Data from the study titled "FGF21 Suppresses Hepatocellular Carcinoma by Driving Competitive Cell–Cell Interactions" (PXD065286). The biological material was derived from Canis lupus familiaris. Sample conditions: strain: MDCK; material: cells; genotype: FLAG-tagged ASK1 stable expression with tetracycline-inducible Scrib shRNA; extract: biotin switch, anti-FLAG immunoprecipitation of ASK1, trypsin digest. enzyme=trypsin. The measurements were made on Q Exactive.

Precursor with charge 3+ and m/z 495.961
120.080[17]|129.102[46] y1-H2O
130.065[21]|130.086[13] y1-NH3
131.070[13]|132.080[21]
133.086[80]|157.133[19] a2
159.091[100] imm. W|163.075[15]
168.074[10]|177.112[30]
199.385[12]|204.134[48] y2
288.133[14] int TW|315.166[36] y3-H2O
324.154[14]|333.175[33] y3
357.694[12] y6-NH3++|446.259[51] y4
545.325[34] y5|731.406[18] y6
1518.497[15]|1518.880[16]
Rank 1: ALKDLLTWVIEGK
Probability: 90%
Calculated mass: 1484.8603 Da
Intensity explained: 62%
Observed mass: 1484.861 Da